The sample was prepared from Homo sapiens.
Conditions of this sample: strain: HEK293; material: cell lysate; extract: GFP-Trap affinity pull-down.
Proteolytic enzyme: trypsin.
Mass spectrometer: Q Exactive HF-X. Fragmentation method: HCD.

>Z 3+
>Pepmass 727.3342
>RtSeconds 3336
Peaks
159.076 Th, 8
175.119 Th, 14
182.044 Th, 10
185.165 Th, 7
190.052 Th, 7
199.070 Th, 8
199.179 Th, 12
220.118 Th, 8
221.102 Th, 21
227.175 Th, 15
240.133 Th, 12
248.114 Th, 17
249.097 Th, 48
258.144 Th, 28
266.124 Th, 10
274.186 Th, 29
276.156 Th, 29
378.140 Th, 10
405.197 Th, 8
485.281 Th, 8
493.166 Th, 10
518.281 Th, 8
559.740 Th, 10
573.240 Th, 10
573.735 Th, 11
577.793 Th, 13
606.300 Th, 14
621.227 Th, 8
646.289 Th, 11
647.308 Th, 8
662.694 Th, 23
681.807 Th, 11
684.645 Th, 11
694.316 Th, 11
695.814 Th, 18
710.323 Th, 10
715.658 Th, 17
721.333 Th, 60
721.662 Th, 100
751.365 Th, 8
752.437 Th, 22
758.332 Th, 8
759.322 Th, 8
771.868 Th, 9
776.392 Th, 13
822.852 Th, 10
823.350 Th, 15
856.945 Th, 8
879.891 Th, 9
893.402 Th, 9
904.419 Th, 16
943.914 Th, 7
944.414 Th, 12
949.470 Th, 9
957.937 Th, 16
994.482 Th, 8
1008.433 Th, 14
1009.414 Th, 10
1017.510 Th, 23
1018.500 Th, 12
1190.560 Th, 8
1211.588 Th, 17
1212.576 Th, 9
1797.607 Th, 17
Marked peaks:
248.11,b2-H2O
249.10,b2-NH3
258.14,y2-H2O
266.12,b2
276.16,y2
378.14,b3-NH3
405.20,y3
493.17,b4-NH3
518.28,y4
573.24,b10-H2O++
573.74,b10-NH3++
577.79,y9++
606.30,y10++
621.23,b5-NH3
684.65,y17+++
694.32,b12-NH3++
721.33,precursor-H2O+++
721.66,precursor-NH3+++
758.33,b13-H2O++
771.87,y13++
822.85,b14-H2O++
823.35,b14-NH3++
879.89,b15-NH3++
893.40,y15++
904.42,y7
943.91,b16-H2O++
944.41,b16-NH3++
957.94,y16++
1008.43,b9-H2O
1009.41,b9-NH3
1017.51,y8
1211.59,y10
Assignment: QHEDQSMIGHLQEELEEK
Assignment confidence: 99%
Calculated monoisotopic mass: 2178.9852 Da; Matched intensity: 60%; Cleavages seen: 11 of 17; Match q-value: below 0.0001; Organism: Homo sapiens; Stretches of unproven order: D4-Q5, S6-I8, Q12-E14, E17-K18